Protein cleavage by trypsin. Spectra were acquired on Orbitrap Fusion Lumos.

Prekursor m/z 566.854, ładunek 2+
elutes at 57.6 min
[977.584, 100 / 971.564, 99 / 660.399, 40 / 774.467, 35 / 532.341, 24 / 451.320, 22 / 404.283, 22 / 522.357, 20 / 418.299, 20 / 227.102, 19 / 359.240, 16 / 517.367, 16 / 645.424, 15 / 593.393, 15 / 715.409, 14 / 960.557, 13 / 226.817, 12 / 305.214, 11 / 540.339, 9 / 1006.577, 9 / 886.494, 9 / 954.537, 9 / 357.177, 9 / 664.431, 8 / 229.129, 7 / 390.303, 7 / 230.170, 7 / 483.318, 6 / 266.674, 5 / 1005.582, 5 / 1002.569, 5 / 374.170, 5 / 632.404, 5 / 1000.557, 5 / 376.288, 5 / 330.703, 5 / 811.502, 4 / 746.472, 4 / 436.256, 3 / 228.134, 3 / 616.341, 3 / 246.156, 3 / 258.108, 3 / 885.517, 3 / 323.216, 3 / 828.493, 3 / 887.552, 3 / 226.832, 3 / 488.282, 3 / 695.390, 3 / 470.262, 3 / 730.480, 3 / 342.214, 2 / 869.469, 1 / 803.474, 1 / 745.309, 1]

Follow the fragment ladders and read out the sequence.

For precursor m/z 566.854 and charge 2+: neutral mass 1131.693 Da.

The y ladder begins at 19.018 (water plus a proton) and is read from the C-terminus:
y2 246.156: +227.138 = a gap, perhaps A + R, or L/I + N, or Q + V
y3 359.240: +113.084 = L/I
y4 488.282: +129.042 = E
y5 616.341: +128.059 = Q
y6 715.409: +99.068 = V
From the end of the y ladder to the whole peptide (MH+): 417.29 = L/I with the terminal +304.21

b series, N-terminal residue first, counted from a proton (1.007):
b1 418.299: +417.292 = L/I with the terminal +304.21
b2 517.367: +99.068 = V
b3 645.424: +128.057 = Q
b4 774.467: +129.043 = E
b5 887.552: +113.085 = L/I
From the end of the b ladder to the whole peptide (MH+, less water): 227.14 = a gap, perhaps A + R, or L/I + N, or Q + V

Combined: (+304.21)-LVQEL[gap 227.138]. These steps give only the mass of each gap. L = Leu or Ile.

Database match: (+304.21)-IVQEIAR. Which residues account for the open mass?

AR accounts for the 227.138 gap (calc. 227.138).
Its calculated mass is 1131.694 Da, and the precursor gives 1131.693.

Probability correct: 98%
Matched peaks: 246.156 (y2) | 359.240 (y3) | 488.282 (y4) | 616.341 (y5) | 715.409 (y6) | 418.299 (b1) | 517.367 (b2) | 645.424 (b3) | 774.467 (b4) | 887.552 (b5) | 229.129 (y2-NH3) | 342.214 (y3-NH3) | 390.303 (a1) | 746.472 (a4) | 357.177 (internal-VQE) | 470.262 (internal-VQEI) | 305.214 (whole tag)
Likely co-fragmented peptide: (+304.21)-VQQPEFAAAK(+304.21), 3+, precursor 566.33. Ions: 451.320 (y1) | 522.357 (y2) | 532.341 (b2) | 593.393 (y3) | 660.399 (b3) | 664.431 (y4) | 811.502 (y5) | 886.494 (b5)